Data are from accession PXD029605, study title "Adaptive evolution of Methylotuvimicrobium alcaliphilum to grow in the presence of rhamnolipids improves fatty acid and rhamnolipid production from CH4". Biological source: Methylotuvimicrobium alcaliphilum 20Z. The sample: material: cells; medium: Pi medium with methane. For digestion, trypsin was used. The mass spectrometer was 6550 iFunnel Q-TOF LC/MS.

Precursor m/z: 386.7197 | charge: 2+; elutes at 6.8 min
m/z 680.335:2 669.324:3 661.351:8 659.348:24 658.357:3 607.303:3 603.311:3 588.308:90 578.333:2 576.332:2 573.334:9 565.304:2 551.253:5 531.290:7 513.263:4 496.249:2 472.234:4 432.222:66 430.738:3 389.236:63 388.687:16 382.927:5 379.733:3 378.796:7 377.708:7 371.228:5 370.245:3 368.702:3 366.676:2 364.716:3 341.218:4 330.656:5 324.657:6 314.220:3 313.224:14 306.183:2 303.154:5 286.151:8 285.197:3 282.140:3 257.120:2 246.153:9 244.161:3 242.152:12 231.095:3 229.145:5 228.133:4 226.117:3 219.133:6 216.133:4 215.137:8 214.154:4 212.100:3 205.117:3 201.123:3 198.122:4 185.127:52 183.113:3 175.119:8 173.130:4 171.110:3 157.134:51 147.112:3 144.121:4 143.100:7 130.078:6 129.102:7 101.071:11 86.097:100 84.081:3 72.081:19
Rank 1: LAGVGEAR - almost certain, 99%
PTMs: none
Molecular formula: C32H57N11O11
Calculated mass: 771.4239 Da
Mass error: +1.2 ppm
Explained intensity: 62%
Bond coverage: 6 of 7
Source protein: Formate/nitrate transporter (MEALZ_1280, G4SVJ7)
Protein positions: 142-149
Species: Methylotuvimicrobium alcaliphilum
Neutral mass: 771.425 Da
Matched peaks: 72.081 [imm. V]; 86.097 [imm. L/I]; 157.134 [a2+]; 175.119 [y1+]; 185.127 [b2+]; 214.154 [a3+]; 228.133 [internal AGV]; 242.152 [b3+]; 246.153 [y2+]; 286.151 [y6-NH3++]; 313.224 [a4+]; 341.218 [b4+]; 377.708 [prec-H2O++]; 432.222 [y4+]; 531.290 [y5+]; 588.308 [y6+]; 659.348 [y7+]